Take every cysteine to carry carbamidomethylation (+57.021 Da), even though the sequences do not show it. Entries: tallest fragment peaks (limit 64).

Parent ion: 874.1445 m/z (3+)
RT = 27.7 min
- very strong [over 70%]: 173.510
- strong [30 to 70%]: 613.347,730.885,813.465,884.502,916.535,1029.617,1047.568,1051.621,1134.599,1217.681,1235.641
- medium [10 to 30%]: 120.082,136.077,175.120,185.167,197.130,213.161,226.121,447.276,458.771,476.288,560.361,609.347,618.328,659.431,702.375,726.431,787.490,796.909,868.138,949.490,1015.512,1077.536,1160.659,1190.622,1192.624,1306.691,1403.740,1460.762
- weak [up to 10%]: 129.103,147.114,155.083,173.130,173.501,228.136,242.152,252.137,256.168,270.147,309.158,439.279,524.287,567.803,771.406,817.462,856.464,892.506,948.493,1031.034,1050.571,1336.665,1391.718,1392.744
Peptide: VPIHIVQELMGPATSYASIHSLTR
Match confidence: very high
Not ruled out: n/a
PTMs: none; Molecular formula: C117H190N32O34S; Explained intensity: 67%; Order not fixed by the main ion series: V1-P2, I3-H4, S21-T23
What each peak is: Y immonium (136.077) | internal GP (155.083) | y1 (175.120) | internal IV-CO (185.167) | b2 (197.130) | internal IV (213.161) | internal GPA (226.121) | internal VQ (228.136) | internal PAT-H2O (252.137) | internal PAT (270.147) | b4 (447.276) | b8²⁺ (458.771) | y4 (476.288) | y9²⁺ (524.287) | b5 (560.361) | y10²⁺ (567.803) | b11²⁺ (609.347) | y5 (613.347) | y11²⁺ (618.328) | b6 (659.431) | y13²⁺ (702.375) | y6 (726.431) | y14²⁺ (730.885) | b7 (787.490) | y7 (813.465) | prec-H2O³⁺ (868.138) | y8 (884.502) | b8 (916.535) | b9 (1029.617) | y19²⁺ (1031.034) | y9 (1047.568) | y10 (1134.599) | b10 (1160.659) | b11 (1217.681) | y11 (1235.641) | y12 (1306.691) | y13 (1403.740) | y14 (1460.762)

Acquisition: Species of origin: Saccharomyces cerevisiae. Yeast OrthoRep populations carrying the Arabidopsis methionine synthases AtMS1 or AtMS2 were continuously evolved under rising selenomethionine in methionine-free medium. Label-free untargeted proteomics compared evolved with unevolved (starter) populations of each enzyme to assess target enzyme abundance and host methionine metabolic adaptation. Conditions of this sample: method: nano C18 LC, Orbitrap Fusion DDA, label-free. Cleaved with trypsin. Spectra were acquired by HCD fragmentation.